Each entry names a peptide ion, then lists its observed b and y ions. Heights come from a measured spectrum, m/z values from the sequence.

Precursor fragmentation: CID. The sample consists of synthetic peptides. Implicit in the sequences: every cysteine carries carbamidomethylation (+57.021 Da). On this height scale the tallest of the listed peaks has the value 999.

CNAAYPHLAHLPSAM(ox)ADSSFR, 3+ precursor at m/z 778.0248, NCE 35
```text
{275.081, 50} = b(2)
{322.187, 10} = y(2)
{346.118, 110} = b(3)
{407.669, 10} = b(7)^2
{417.155, 60} = b(4)
{464.211, 20} = b(8)^2
{494.214, 10} = y(9)^2
{496.251, 100} = y(4)
{542.740, 310} = y(10)^2
{568.259, 150} = b(10)^2
{580.218, 60} = b(5)
{599.282, 80} = y(11)^2
{611.278, 110} = y(5)
{624.801, 310} = b(11)^2
{667.812, 50} = y(12)^2
{673.327, 30} = b(12)^2
{677.271, 20} = b(6)
{682.315, 50} = y(6)
{703.330, 70} = y(13)^2
{716.843, 50} = b(13)^2
{752.362, 50} = b(14)^2
{759.872, 190} = y(14)^2
{814.330, 20} = b(7)
{825.879, 20} = b(15)^2
{828.402, 60} = y(15)^2
{829.351, 50} = y(7)
{861.398, 30} = b(16)^2
{876.928, 999} = y(16)^2
{900.388, 50} = y(8)
{918.911, 90} = b(17)^2
{927.414, 60} = b(8)
{958.460, 370} = y(17)^2
{962.427, 30} = b(18)^2
{987.420, 50} = y(9)
{993.978, 360} = y(18)^2
{998.451, 60} = b(9)
{1005.943, 20} = b(19)^2
{1029.497, 340} = y(19)^2
{1079.478, 20} = b(20)^2
{1084.473, 430} = y(10)
{1086.518, 90} = y(20)^2
{1135.510, 40} = b(10)
{1197.557, 40} = y(11)
{1248.594, 120} = b(11)
{1334.616, 10} = y(12)
```

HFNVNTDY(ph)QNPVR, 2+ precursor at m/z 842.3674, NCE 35
```text
{285.135, 939} = b(2)
{357.172, 70} = b(6)^2
{371.240, 390} = y(3)
{399.178, 120} = b(3)
{485.283, 230} = y(4)
{486.203, 180} = y(7)^2
{498.246, 639} = b(4)
{536.200, 130} = b(8)^2
{536.727, 220} = y(8)^2
{600.229, 150} = b(9)^2
{612.289, 490} = b(5)
{613.342, 280} = y(5)
{643.282, 290} = y(10)^2
{657.251, 509} = b(10)^2
{700.304, 300} = y(11)^2
{705.777, 30} = b(11)^2
{713.337, 829} = b(6)
{755.312, 270} = b(12)^2
{773.838, 160} = y(12)^2
{828.363, 999} = b(7)
{856.371, 679} = y(6)
{971.398, 230} = y(7)
{1071.393, 280} = b(8)
{1072.446, 579} = y(8)
{1186.489, 999} = y(9)
{1199.452, 160} = b(9)
{1285.557, 440} = y(10)
{1313.495, 280} = b(10)
{1399.600, 979} = y(11)
{1410.547, 80} = b(11)
{1509.616, 210} = b(12)
{1546.669, 120} = y(12)
```

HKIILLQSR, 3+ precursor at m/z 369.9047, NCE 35
```text
{175.119, 42} = y(1)
{195.608, 42} = y(3)^2
{246.668, 94} = b(4)^2
{252.150, 229} = y(4)^2
{262.151, 270} = y(2)
{266.161, 31} = b(2)
{303.210, 427} = b(5)^2
{308.692, 62} = y(5)^2
{359.752, 510} = b(6)^2
{379.245, 62} = b(3)
{390.210, 999} = y(3)
{423.782, 52} = b(7)^2
{485.824, 52} = y(8)^2
{492.329, 208} = b(4)
{503.294, 697} = y(4)
{605.413, 187} = b(5)
{616.378, 104} = y(5)
{718.497, 21} = b(6)
```

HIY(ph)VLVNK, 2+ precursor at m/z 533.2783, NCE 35
```text
{251.150, 300} = b(2)
{261.156, 420} = y(2)
{286.692, 20} = y(5)^2
{360.224, 140} = y(3)
{403.204, 10} = b(6)^2
{460.225, 10} = b(7)^2
{464.749, 110} = y(7)^2
{473.308, 100} = y(4)
{494.180, 160} = b(3)
{572.377, 70} = y(5)
{593.248, 200} = b(4)
{706.332, 559} = b(5)
{805.401, 999} = b(6)
{815.406, 909} = y(6)
{919.444, 330} = b(7)
{928.490, 330} = y(7)
```

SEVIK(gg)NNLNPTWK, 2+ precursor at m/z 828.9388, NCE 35
```text
{316.150, 150} = b(3)
{333.192, 110} = y(2)
{429.234, 70} = b(4)
{434.240, 50} = y(3)
{531.293, 999} = y(4)
{612.323, 10} = b(10)^2
{614.825, 160} = y(9)^2
{645.336, 410} = y(5)
{662.846, 70} = b(11)^2
{671.372, 559} = b(5)
{720.902, 380} = y(11)^2
{755.886, 20} = b(12)^2
{758.420, 150} = y(6)
{785.415, 90} = b(6)
{872.462, 180} = y(7)
{899.458, 40} = b(7)
{986.505, 599} = y(8)
{1012.542, 200} = b(8)
{1126.585, 569} = b(9)
{1223.638, 20} = b(10)
{1228.643, 340} = y(9)
{1324.686, 90} = b(11)
{1341.727, 60} = y(10)
{1510.765, 90} = b(12)
```

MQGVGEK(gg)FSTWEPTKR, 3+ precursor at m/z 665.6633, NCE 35
```text
{260.106, 90} = b(2)
{317.128, 50} = b(3)
{408.722, 10} = y(6)^2
{416.196, 30} = b(4)
{459.246, 20} = y(7)^2
{473.218, 20} = b(5)
{501.314, 100} = y(4)
{502.762, 60} = y(8)^2
{576.296, 50} = y(9)^2
{590.277, 30} = b(10)^2
{602.260, 20} = b(6)
{630.357, 70} = y(5)
{697.365, 40} = y(10)^2
{761.886, 30} = y(11)^2
{790.397, 230} = y(12)^2
{796.364, 20} = b(13)^2
{816.436, 20} = y(6)
{839.931, 80} = y(13)^2
{844.398, 20} = b(7)
{846.888, 20} = b(14)^2
{868.442, 999} = y(14)^2
{910.935, 20} = b(15)^2
{917.484, 20} = y(7)
{932.471, 140} = y(15)^2
{1004.516, 10} = y(8)
{1151.584, 10} = y(9)
```

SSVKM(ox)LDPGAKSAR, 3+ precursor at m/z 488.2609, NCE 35
```text
{295.174, 10} = y(6)^2
{333.188, 10} = y(3)
{343.701, 999} = y(7)^2
{461.283, 10} = y(4)
{532.320, 10} = y(5)
{589.342, 20} = y(6)
{777.381, 300} = b(7)
```

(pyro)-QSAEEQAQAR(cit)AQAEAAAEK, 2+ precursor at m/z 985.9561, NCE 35
```text
{347.193, 150} = y(3)
{399.151, 50} = b(4)
{418.230, 130} = y(4)
{489.267, 180} = y(5)
{528.194, 150} = b(5)
{577.757, 20} = b(11)^2
{618.309, 190} = y(6)
{641.787, 20} = b(12)^2
{656.252, 180} = b(6)
{658.334, 30} = y(13)^2
{689.346, 360} = y(7)
{722.363, 110} = y(14)^2
{727.289, 719} = b(7)
{741.826, 10} = b(14)^2
{777.345, 30} = b(15)^2
{786.884, 90} = y(15)^2
{812.864, 40} = b(16)^2
{817.405, 340} = y(8)
{848.382, 10} = b(17)^2
{851.406, 50} = y(16)^2
{855.348, 150} = b(8)
{886.924, 50} = y(17)^2
{888.442, 919} = y(9)
{926.385, 999} = b(9)
{1045.527, 480} = y(10)
{1083.470, 70} = b(10)
{1116.564, 559} = y(11)
{1154.507, 250} = b(11)
{1244.623, 300} = y(12)
{1282.566, 100} = b(12)
{1315.660, 270} = y(13)
{1353.603, 190} = b(13)
{1443.719, 50} = y(14)
{1482.646, 140} = b(14)
{1553.683, 100} = b(15)
{1624.720, 110} = b(16)
{1695.757, 60} = b(17)
{1824.799, 20} = b(18)
```

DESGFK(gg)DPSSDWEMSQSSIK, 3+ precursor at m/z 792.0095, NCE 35
```text
{245.077, 60} = b(2)
{260.197, 10} = y(2)
{332.109, 40} = b(3)
{347.229, 70} = y(3)
{389.130, 50} = b(4)
{390.700, 20} = y(7)^2
{434.261, 130} = y(4)
{447.185, 20} = b(7)^2
{455.221, 10} = y(8)^2
{495.712, 10} = b(8)^2
{536.199, 90} = b(5)
{539.228, 40} = b(9)^2
{548.261, 80} = y(9)^2
{562.320, 110} = y(5)
{582.744, 20} = b(10)^2
{605.774, 30} = y(10)^2
{640.257, 80} = b(11)^2
{649.352, 460} = y(6)
{733.297, 200} = b(12)^2
{741.332, 310} = y(13)^2
{778.337, 160} = b(6)
{780.392, 649} = y(7)
{797.818, 20} = b(13)^2
{798.846, 40} = y(14)^2
{863.339, 250} = b(14)^2
{893.364, 200} = b(7)
{906.854, 140} = b(15)^2
{909.435, 330} = y(8)
{919.915, 509} = y(15)^2
{970.884, 130} = b(16)^2
{990.416, 10} = b(8)
{993.449, 190} = y(16)^2
{1014.400, 80} = b(17)^2
{1021.960, 370} = y(17)^2
{1057.916, 80} = b(18)^2
{1065.476, 999} = y(18)^2
{1077.448, 60} = b(9)
{1095.514, 110} = y(9)
{1114.458, 140} = b(19)^2
{1164.480, 30} = b(10)
{1210.541, 40} = y(10)
{1279.507, 60} = b(11)
{1297.573, 20} = y(11)
{1465.587, 10} = b(12)
{1481.658, 20} = y(13)
```